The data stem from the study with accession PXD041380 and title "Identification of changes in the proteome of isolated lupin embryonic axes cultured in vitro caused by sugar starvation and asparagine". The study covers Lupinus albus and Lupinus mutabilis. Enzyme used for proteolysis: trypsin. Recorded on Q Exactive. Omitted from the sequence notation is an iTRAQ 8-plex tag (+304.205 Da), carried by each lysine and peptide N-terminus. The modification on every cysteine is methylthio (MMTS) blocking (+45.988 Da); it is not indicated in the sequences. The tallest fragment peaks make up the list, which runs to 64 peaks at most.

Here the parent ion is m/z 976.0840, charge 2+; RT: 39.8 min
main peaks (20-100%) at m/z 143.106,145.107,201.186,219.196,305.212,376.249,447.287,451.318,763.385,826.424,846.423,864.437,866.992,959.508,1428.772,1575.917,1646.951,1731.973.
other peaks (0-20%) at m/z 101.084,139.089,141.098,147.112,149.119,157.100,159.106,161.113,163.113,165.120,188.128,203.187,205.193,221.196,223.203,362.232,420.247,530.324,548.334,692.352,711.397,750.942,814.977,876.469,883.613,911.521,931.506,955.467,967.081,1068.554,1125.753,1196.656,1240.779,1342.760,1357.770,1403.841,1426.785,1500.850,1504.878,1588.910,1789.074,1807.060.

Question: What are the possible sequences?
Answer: AATYDEIKK (99%)

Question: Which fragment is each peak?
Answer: b1 (376.249) | b5 (826.424) | b2 (447.287) | y1 (451.318) | y8 (1575.917) | tag ion (305.212) | parent-18^2 (967.081) | b6 (955.467) | y2 (883.613) | y4 (1125.753) | y7 (1504.878) | b7 (1068.554) | b3 (548.334) | b8 (1500.850) | y6 (1403.841) | y5 (1240.779) | b4 (711.397) | b3-18 (530.324)

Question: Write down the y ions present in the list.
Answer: y1, y2, y4, y5, y6, y7 and y8.

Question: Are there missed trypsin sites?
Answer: The number of missed sites is 1: after K8.

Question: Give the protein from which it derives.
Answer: Glyceraldehyde-3-phosphate dehydrogenase (Lalb_Chr23g0273521, A0A6A4NJE2, Lupinus albus), residues 305 to 313; the same sequence is also encoded elsewhere (other genes: 3).

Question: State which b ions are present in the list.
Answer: b1, b2, b3, b4, b5, b6, b7 and b8.